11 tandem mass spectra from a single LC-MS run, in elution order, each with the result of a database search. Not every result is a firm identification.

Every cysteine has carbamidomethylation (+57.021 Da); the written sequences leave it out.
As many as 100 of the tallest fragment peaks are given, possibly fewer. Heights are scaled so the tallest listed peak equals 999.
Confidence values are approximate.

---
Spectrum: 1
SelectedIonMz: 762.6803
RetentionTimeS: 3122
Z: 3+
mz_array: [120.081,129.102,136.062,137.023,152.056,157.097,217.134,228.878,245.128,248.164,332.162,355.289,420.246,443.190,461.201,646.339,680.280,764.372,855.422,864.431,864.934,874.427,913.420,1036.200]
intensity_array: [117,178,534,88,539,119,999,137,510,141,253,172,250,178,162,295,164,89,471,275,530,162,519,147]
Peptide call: PFSEPGTTSTQRPSS[+79.9663]PETATK [0.50]; else PFSEPGTTSTQRPS[+79.9663]SPETATK [0.15]; else PFSEPGTTS[+79.9663]TQRPSSPETATK [0.10]; else PFSEPGT[+79.9663]TSTQRPSSPETATK [0.05]
Measured neutral mass: 2285.019 Da
Matched peaks (best match):
120.081	Imm-F
129.102	y1-H2O
217.134	a2
245.128	b2
248.164	y2
332.162	b3
420.246	y4
443.190	b4-H2O
461.201	b4
646.339	y6
864.431	y17-H3PO4^2
864.934	y17-H3PO4^2 13C
913.420	y17^2

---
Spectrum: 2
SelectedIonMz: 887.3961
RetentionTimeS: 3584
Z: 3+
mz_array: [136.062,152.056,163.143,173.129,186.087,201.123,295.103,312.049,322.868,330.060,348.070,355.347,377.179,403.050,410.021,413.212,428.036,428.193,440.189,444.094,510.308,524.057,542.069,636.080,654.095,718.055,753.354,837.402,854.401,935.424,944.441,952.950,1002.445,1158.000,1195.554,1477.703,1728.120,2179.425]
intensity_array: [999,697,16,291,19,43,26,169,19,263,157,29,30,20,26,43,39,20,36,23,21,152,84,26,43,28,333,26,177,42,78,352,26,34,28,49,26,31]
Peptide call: SIQGGSQPGGFS[+79.9663]PGQNQVTPQDHEK [0.90]
Calculated monoisotopic mass: 2659.1664 Da | Mass error: +0.0 ppm | Measured neutral mass: 2659.166 Da | Stretches of unproven order: S1-I2, Q3-S12, P13-Q15, N16-V18, P20-D22, H23-K25
Matched peaks:
173.129	a2
201.123	b2
377.179	y6^2
413.212	y3
753.354	y6
854.401	y7
952.950	y18-H3PO4^2
1158.000	y22-NH3^2
1195.554	y10
1477.703	y13

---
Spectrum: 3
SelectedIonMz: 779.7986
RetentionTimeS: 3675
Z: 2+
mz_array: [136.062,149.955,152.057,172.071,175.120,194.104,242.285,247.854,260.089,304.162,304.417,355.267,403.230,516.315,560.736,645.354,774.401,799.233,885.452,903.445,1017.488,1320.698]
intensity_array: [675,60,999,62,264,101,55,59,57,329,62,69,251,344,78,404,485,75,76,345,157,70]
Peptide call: SGDS[+79.9663]DNEEELVER [0.95]; else S[+79.9663]GDSDNEEELVER [0.05]
Calculated monoisotopic mass: 1557.5832 Da | Mass error: -0.3 ppm | Measured neutral mass: 1557.583 Da | Stretches of unproven order: S1-D3, S4-D5
Matched peaks (best match):
175.120	y1
260.089	b3
304.162	y2
403.230	y3
516.315	y4
645.354	y5
774.401	y6
903.445	y7
1017.488	y8

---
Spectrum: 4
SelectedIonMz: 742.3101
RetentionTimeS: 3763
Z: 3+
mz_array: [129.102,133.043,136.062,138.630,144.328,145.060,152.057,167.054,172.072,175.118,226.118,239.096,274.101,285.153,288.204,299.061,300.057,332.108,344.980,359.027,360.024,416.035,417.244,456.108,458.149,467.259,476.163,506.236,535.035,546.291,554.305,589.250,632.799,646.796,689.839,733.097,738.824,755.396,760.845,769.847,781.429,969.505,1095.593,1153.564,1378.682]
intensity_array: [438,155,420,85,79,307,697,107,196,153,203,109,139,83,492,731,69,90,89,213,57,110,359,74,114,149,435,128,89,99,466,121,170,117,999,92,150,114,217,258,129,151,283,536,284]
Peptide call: SGESDICPQDS[+79.9663]STNIHELR [0.95]
Calculated monoisotopic mass: 2223.9104 Da | Mass error: -0.8 ppm | Measured neutral mass: 2223.908 Da | Stretches of unproven order: S1-G2, S4-D5, P8-S11, S12-T13, N14-I15
Matched peaks:
133.043	Imm-C(cam)
145.060	b2
175.118	y1
226.118	int(PQ)
274.101	b3
288.204	y2
332.108	int(ESD)
417.244	y3
458.149	b5-H2O
476.163	b5
554.305	y4
589.250	b6
689.839	y12-H3PO4^2
738.824	y12^2
769.847	y13-H3PO4^2
781.429	y6
969.505	y8
1153.564	y10-H3PO4
1378.682	y12-H3PO4

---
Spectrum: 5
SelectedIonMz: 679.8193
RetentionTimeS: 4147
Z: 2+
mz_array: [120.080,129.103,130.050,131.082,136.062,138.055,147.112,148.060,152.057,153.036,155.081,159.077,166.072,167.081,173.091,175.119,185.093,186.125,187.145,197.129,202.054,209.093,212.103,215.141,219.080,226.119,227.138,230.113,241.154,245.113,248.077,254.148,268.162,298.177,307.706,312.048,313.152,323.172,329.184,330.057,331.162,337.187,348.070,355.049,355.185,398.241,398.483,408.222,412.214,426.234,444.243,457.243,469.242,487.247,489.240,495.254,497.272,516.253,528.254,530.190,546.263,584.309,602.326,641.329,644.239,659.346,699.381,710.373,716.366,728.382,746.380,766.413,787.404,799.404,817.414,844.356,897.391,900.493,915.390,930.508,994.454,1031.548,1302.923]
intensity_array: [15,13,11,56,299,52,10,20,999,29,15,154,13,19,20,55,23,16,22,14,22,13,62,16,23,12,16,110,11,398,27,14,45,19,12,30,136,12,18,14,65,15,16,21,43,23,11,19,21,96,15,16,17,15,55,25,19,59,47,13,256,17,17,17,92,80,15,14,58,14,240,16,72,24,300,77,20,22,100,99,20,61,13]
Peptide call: SAATLASLGGTSS[+79.9663]R [0.50]; else SAATLASLGGTS[+79.9663]SR [0.30]; else SAATLASLGGT[+79.9663]SSR [0.20]
Measured neutral mass: 1357.624 Da
Matched peaks (best match):
131.082	a2
155.081	int(AT-H2O)
159.077	b2
173.091	int(AT)
175.119	y1
187.145	int(TL-CO)
197.129	int(TL-H2O)
212.103	b3-H2O
215.141	int(TL)
230.113	b3
313.152	b4-H2O
329.184	int(ASLG)
331.162	b4
426.234	b5-H2O
444.243	b5
489.240	y5-H3PO4
497.272	b6-H2O
530.190	y4
546.263	y6-H3PO4
584.309	b7-H2O
602.326	b7
644.239	y6
659.346	y7-H3PO4
746.380	y8-H3PO4
817.414	y9-H3PO4
844.356	y8
897.391	y9-H2O
915.390	y9
930.508	y10-H3PO4
1031.548	y11-H3PO4

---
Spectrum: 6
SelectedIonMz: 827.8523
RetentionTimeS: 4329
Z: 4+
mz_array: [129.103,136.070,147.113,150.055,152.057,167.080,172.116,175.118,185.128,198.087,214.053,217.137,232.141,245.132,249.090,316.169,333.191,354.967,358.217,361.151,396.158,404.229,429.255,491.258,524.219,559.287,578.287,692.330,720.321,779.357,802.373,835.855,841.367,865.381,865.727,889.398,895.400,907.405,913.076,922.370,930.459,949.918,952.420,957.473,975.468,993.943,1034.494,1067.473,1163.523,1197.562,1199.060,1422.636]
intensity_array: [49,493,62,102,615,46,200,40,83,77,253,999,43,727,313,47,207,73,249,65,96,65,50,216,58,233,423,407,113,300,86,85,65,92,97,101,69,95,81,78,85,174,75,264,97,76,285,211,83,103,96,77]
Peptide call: MLLAAGSAASGN[+0.9840]NHRDDDT[+79.9663]AS[+79.9663]VTSLNSSATGR [0.25]; else MLLAAGSAASGNN[+0.9840]HRDDDT[+79.9663]AS[+79.9663]VTSLNSSATGR [0.20]; else MLLAAGSAASGNNHRDDDTAS[+79.9663]VTS[+79.9663]LNSSATGR picked at isotope +1 [0.05]
Measured neutral mass: 3307.380 Da
Matched peaks (best match):
175.118	y1
217.137	a2
232.141	y2
245.132	b2
333.191	y3
358.217	b3
404.229	y4
429.255	b4
491.258	y5
524.219	int(HRDD)
578.287	y6
692.330	y7
930.459	b11
975.468	y10-H2O

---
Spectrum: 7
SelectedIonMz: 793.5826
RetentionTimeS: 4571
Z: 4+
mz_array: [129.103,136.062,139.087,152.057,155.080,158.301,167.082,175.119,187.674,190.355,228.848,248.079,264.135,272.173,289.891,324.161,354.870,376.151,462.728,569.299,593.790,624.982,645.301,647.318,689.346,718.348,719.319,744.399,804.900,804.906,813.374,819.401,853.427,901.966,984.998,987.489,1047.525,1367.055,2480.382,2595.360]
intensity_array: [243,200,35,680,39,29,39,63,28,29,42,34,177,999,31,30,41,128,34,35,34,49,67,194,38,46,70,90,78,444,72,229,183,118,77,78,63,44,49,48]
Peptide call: AAKPGPAEAPS[+79.9663]PTAS[+79.9663]PSGDAS[+79.9663]PPATAPYDPR [0.35]; else AAKPGPAEAPS[+79.9663]PTASPS[+79.9663]GDAS[+79.9663]PPATAPYDPR [0.05]
Measured neutral mass: 3170.301 Da
Matched peaks (best match):
175.119	y1
272.173	y2
324.161	y5^2
376.151	int(PYD)
647.318	y5
718.348	y6
819.401	y7
987.489	y9

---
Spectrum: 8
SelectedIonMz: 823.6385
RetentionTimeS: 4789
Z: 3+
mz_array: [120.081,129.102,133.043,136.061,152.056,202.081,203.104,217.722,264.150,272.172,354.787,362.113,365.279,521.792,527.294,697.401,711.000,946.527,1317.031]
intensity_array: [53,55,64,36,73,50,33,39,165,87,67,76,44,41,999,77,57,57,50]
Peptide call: SNCLGTDEDSQDS[+79.9663]S[+79.9663]DGIPSAPR picked at isotope +1 [0.15]; else SNCLGTDEDS[+79.9663]QDSS[+79.9663]DGIPSAPR picked at isotope +1 [0.15]; else SNCLGTDEDS[+79.9663]QDS[+79.9663]SDGIPSAPR picked at isotope +1 [0.10]; else SNCLGT[+79.9663]DEDSQDSS[+79.9663]DGIPSAPR picked at isotope +1 [0.05]
Measured neutral mass: 2467.894 Da (M+1 peak)
Matched peaks (best match):
133.043	Imm-C(cam)
202.081	b2
264.150	y5^2
272.172	y2
362.113	b3
527.294	y5
697.401	y7

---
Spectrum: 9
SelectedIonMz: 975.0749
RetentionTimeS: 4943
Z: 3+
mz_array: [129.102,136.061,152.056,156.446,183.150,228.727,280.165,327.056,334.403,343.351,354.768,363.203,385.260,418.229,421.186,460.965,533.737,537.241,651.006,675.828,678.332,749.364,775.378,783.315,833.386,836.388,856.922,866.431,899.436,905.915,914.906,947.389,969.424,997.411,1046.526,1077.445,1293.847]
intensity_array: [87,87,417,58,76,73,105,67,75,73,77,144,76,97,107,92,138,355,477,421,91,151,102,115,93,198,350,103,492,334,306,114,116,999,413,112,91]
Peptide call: GGPTSHPS[+79.9663]PVPPPASS[+79.9663]PS[+79.9663]PLSGSALCGGK [0.35]; else GGPTSHPS[+79.9663]PVPPPAS[+79.9663]SPS[+79.9663]PLSGSALCGGK [0.10]; else GGPTSHPS[+79.9663]PVPPPAS[+79.9663]S[+79.9663]PSPLSGSALCGGK [0.10]
Measured neutral mass: 2922.203 Da
Matched peaks (best match):
129.102	y1-H2O
363.203	int(PPPA)
421.186	y4
537.241	b6
749.364	y8
836.388	y9
899.436	b10-H3PO4
997.411	b10
1046.526	y11

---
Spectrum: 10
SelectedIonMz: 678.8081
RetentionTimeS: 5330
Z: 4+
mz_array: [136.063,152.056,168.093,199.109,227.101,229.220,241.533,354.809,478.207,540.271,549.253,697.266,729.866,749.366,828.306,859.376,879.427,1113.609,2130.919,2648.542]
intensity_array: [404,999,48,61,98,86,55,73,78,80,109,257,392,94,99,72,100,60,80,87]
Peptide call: RGSTS[+79.9663]GAMEAPEPGEALELSLAGAHGH [0.35]; else RGS[+79.9663]TSGAMEAPEPGEALELSLAGAHGH [0.35]; else RGST[+79.9663]SGAMEAPEPGEALELSLAGAHGH [0.20]
Measured neutral mass: 2711.203 Da
Matched peaks (best match):
549.253	y6
697.266	b7
729.866	y15^2
749.366	y8
828.306	b8
859.376	b9-H3PO4

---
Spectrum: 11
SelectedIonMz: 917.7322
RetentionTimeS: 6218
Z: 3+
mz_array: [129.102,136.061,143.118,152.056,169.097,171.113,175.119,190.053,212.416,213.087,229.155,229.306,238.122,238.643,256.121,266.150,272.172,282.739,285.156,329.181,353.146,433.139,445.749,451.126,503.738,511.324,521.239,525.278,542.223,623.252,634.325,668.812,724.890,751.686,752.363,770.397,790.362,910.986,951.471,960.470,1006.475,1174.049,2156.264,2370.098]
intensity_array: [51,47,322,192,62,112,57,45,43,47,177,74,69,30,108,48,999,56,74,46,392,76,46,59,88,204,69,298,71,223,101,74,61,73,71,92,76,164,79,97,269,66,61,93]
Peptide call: GLNPDGT[+79.9663]PALSTLGGFS[+79.9663]PASKPSS[+79.9663]PR [0.45]; else GLNPDGTPALS[+79.9663]TLGGFS[+79.9663]PASKPSS[+79.9663]PR [0.20]; else GLNPDGTPALST[+79.9663]LGGFS[+79.9663]PASKPSS[+79.9663]PR [0.15]
Measured neutral mass: 2750.175 Da
Matched peaks (best match):
143.118	a2
169.097	int(PA)
171.113	b2
175.119	y1
213.087	int(PD)
272.172	y2
285.156	b3
329.181	int(TLGG)
503.738	y9^2
525.278	y5-H3PO4
623.252	y5
668.812	y13-H3PO4^2
1006.475	y9

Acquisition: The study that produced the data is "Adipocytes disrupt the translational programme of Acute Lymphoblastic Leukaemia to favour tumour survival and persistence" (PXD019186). In terms of species, the sample is from Homo sapiens. Recorded for this sample: strain: Nalm-6; material: leukaemia cells isolated from co-culture; health: acute lymphoblastic leukaemia; medium: RPMI 1640 with 10% FBS; extract: phosphopeptides (TiO2 enrichment). The protein sample was treated with trypsin for digestion. Analysis was carried out on Q Exactive.